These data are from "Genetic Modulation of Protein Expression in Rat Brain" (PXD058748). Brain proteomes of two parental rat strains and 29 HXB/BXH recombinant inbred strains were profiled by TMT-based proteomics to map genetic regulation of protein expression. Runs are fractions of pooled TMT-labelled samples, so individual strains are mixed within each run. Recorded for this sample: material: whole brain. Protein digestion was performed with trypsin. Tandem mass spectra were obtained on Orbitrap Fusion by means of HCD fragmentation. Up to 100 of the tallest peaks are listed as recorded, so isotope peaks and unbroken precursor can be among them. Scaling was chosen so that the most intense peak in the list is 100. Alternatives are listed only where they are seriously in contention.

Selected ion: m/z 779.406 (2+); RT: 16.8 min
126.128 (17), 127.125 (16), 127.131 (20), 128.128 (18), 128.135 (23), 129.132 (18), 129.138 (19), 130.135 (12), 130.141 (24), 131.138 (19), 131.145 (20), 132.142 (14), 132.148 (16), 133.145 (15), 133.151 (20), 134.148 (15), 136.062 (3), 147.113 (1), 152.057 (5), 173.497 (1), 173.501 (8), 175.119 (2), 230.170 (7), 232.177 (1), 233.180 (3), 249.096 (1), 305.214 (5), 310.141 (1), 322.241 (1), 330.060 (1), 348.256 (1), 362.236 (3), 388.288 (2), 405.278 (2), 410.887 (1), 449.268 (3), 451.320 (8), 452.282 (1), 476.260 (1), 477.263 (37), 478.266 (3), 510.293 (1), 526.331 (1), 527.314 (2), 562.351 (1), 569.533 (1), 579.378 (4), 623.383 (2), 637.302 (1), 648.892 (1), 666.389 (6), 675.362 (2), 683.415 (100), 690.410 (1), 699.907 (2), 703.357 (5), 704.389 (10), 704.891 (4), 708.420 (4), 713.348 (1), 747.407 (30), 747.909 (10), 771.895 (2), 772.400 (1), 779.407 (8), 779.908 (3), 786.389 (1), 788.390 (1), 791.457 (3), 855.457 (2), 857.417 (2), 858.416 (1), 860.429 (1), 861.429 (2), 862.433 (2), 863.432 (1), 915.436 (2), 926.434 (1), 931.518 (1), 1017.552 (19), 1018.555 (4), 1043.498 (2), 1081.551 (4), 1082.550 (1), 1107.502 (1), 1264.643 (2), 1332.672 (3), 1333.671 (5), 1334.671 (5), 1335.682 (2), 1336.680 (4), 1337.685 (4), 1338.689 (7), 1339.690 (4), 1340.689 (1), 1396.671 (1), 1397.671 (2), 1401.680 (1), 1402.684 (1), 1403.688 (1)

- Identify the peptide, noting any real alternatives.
  [TMTpro]-GDPEM[Oxidation]EQK[TMTpro]
Certainty: very strong
Could also be: none found

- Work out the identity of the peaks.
  - 126.128: reporter
- 127.125: reporter
- 127.131: reporter
- 128.128: reporter
- 128.135: reporter
- 129.132: reporter
- 129.138: reporter
- 130.135: reporter
- 130.141: reporter
- 131.138: reporter
- 131.145: reporter
- 132.142: reporter
- 132.148: reporter
- 133.145: reporter
- 133.151: reporter
- 134.148: reporter
- 305.214: intact tag
- 362.236: b1
- 449.268: a2
- 451.320: y1
- 477.263: b2
- 478.266: b2 isotope
- 562.351: y2-NH3
- 579.378: y2
- 675.362: a4
- 690.410: y3-H2O
- 703.357: b4
- 708.420: y3
- 747.407: p-CH4SO^2
- 747.909: p-CH4SO^2 isotope
- 779.407: p^2
- 779.908: p^2 isotope
- 791.457: y4-CH4SO
- 855.457: y4
- 915.436: b6-CH4SO
- 1017.552: y6-CH4SO
- 1018.555: y6-CH4SO isotope
- 1043.498: b7-CH4SO
- 1081.551: y6
- 1082.550: y6 isotope
- 1107.502: b7

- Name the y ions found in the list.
  y1, y2, y3, y4 and y6.

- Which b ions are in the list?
  b1, b2, b4 and b7.

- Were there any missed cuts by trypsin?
  There are none.